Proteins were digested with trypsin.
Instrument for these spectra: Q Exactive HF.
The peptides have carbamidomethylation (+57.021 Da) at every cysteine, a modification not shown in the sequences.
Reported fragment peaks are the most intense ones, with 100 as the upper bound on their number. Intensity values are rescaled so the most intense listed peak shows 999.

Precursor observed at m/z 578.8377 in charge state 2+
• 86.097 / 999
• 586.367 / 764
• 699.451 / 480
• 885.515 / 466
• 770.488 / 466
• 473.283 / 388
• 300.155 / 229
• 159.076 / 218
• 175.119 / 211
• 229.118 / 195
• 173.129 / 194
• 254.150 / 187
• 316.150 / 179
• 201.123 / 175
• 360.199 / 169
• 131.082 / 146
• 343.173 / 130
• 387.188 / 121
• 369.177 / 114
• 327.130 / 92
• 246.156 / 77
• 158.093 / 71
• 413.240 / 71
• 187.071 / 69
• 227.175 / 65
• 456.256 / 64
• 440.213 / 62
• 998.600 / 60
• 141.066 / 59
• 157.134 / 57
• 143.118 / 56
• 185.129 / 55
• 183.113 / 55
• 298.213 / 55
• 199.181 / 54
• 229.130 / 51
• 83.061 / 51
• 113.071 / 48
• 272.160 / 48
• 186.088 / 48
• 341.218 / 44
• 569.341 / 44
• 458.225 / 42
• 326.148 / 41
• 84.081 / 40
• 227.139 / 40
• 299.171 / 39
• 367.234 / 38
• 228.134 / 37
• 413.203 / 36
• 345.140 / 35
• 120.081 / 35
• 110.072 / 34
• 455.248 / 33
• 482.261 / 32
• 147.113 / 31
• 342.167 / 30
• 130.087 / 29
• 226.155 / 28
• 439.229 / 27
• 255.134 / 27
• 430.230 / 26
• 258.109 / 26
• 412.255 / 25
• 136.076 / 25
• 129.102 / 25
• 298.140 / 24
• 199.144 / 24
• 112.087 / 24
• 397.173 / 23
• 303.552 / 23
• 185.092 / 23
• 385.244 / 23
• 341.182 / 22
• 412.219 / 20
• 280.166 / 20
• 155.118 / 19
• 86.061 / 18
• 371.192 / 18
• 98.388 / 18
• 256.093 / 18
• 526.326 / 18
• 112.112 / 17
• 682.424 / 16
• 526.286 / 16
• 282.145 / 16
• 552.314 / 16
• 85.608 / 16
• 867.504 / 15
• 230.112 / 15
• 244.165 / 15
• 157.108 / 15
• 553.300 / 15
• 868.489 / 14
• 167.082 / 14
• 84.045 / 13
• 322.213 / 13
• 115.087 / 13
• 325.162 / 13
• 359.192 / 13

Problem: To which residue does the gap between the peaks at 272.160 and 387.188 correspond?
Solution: For a gap of 115.028, the match is aspartate (D), with residue mass 115.027.

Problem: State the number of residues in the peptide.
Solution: It contains 11 residues.

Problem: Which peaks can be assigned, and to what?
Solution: 175.119 (y(1)+), 246.156 (y(2)+), 360.199 (y(3)+), 473.283 (y(4)+), 586.367 (y(5)+), 699.451 (y(6)+), 770.488 (y(7)+), 885.515 (y(8)+), 998.600 (y(9)+), 159.076 (b(2)+), 272.160 (b(3)+), 387.188 (b(4)+), 458.225 (b(5)+), 157.108 (y(1)-H2O+), 158.093 (y(1)-NH3+), 229.130 (y(2)-NH3+), 343.173 (y(3)-NH3+), 456.256 (y(4)-NH3+), 569.341 (y(5)-NH3+), 682.424 (y(6)-NH3+), 867.504 (y(8)-H2O+), 868.489 (y(8)-NH3+), 141.066 (b(2)-H2O+), 254.150 (b(3)-H2O+), 369.177 (b(4)-H2O+), 440.213 (b(5)-H2O+), 553.300 (b(6)-H2O+), 131.082 (a(2)+), 244.165 (a(3)+), 359.192 (a(4)+), 430.230 (a(5)+), 157.134 (internal AI-CO), 173.129 (internal SL-CO), 183.113 (internal SL-H2O), 185.129 (internal AI), 186.088 (internal NA), 187.071 (internal DA), 199.181 (internal IL-CO), 201.123 (internal SL), 227.175 (internal IL), 228.134 (internal LN), 229.118 (internal LD), 298.140 (internal SLD-H2O), 298.213 (internal AIL), 299.171 (internal LNA), 300.155 (internal LDA), 316.150 (internal SLD), 341.218 (internal LLN), 412.255 (internal LLNA), 413.240 (internal LDAI), 86.097 (Imm-L/I), 112.087 (Imm-R-NH3)

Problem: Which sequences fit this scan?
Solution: ASLDAILLNAR
Confidence: 0.99

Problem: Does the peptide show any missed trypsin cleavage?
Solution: None present.

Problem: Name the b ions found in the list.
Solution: b2, b3, b4 and b5.

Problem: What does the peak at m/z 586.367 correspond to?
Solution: Assignment for m/z 586.367: y(5)+, i.e. the last 5 residues (LLNAR), charge 1+.

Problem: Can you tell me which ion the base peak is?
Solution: The ion observed at m/z 86.097 is Imm-L/I. It represents the immonium ion of leucine or isoleucine.